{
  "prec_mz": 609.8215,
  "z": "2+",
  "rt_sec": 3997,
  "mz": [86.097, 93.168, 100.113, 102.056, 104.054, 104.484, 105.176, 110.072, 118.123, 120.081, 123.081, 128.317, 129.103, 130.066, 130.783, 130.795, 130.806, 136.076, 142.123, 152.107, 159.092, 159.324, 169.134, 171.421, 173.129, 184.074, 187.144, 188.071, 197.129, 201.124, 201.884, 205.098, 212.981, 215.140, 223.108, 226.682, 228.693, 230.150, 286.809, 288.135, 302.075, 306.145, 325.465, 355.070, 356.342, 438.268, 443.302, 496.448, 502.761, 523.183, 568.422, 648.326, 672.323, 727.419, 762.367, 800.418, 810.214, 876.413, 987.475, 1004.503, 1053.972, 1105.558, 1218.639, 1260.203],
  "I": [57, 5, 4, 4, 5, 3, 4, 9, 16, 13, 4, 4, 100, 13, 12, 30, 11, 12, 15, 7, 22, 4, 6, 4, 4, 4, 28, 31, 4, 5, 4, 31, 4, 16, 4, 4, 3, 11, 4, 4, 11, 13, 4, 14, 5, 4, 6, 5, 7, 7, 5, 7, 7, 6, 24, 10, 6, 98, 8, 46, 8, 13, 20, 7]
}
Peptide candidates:
1) LTKNNRWTW [99%]
Molecular formula: C56H83N17O14
Precursor mass error: -1.7 ppm
Intensity explained: 48%
Bond coverage: 8 of 8
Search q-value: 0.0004
Protein match: Aryl hydrocarbon receptor (AHR, P35869)
Organism: Homo sapiens
Precursor neutral mass: 1217.628 Da
Interpreted peaks: 205.098 -> y1 | 306.145 -> y2 | 648.326 -> y4 | 762.367 -> y5 | 876.413 -> y6 | 1004.503 -> y7 | 502.761 -> y7^2 | 1105.558 -> y8 | 215.140 -> b2 | 727.419 -> b6 | 288.135 -> y2-18 | 987.475 -> y7-17 | 197.129 -> b2-18 | 187.144 -> a2 | 1218.639 -> precursor | 230.150 -> internal TK | 86.097 -> Imm-L/I | 159.092 -> Imm-W

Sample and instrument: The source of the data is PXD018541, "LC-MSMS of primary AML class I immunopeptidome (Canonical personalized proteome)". The sample was prepared from Homo sapiens. Sample conditions: material: leukemic blasts; clinical group: acute myeloid leukemia; extract: MHC class I peptides. These are peptides measured without any protease digest. The mass spectrometer was Q Exactive HF.